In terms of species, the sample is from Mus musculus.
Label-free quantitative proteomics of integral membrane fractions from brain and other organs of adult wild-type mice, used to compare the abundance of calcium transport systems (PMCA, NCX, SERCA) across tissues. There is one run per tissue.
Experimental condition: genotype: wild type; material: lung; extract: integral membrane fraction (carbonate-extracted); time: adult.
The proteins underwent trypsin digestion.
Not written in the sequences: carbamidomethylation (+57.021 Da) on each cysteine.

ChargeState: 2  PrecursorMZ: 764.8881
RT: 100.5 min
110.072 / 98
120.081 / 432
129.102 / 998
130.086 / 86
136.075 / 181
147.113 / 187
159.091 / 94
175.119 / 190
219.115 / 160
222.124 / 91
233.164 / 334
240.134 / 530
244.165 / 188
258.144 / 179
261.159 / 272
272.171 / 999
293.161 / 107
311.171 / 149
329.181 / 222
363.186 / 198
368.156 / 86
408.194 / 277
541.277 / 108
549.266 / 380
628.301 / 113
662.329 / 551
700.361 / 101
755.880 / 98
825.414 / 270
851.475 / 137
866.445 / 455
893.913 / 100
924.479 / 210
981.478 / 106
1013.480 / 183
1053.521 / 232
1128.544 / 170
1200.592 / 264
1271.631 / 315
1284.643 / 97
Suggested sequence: EKAFEVYIWSEK
Reliability: secure, 99%
Chemical formula: C73H105N15O21
Backbone bonds with an ion: 9 of 11
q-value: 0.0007
From protein: Intercellular adhesion molecule 2 (Icam2, P35330)
Termini: one end was not made by the enzyme
Peaks accounted for: y1-H2O 129.10, b2-H2O 240.13, F immonium 120.08, y4 549.27, y10 1271.63, y6 825.41, y9 1200.59, y8 1053.52, b3 329.18, y7 924.48, y3 363.19, y1 147.11, Y immonium 136.08, b2 258.14, AF internal 219.12, b3-H2O 311.17, y11^2 700.36, precursor-H2O^2 755.88, W immonium 159.09, y1-NH3 130.09